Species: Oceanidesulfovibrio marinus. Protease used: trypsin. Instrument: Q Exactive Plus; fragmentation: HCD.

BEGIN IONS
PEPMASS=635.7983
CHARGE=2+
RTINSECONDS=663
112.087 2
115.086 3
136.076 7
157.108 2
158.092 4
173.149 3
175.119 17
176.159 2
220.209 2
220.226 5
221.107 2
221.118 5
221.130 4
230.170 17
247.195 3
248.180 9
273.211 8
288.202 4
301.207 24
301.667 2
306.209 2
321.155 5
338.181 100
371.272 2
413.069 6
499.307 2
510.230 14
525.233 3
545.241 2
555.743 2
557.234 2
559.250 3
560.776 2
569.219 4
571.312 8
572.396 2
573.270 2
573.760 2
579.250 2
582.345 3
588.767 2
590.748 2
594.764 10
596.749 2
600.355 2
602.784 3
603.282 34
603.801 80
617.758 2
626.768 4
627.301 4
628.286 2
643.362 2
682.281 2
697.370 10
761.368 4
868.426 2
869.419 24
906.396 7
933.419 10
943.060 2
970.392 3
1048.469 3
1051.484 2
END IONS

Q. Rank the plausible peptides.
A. (+229.16)-APTM(+15.99)N(+0.98)GDYR
Chance of being right: 0.98
Alternatives: none close

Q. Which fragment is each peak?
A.
ion	m/z
y2	338.181
precursor-CH4SO^2	603.801
b7-CH4SO	869.419
b1	301.207
y1	175.119
tag ion	230.170
y4	510.230
b7	933.419
b5-CH4SO	697.370
a1	273.211
immonium Y	136.076
y8-CH4SO	906.396
y2-NH3	321.155
y1-NH3	158.092
b5	761.368
y8	970.392
b4-CH4SO	582.345
immonium R-NH3	112.087
y1-H2O	157.108
b3	499.307

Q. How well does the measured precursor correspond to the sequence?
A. Using the theoretical m/z of 635.8004, one obtains an error of -3.3 ppm.

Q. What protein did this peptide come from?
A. NAD(P)/FAD-dependent oxidoreductase (DQK91_07095, A0A6P1ZLX6), residues 175 to 183.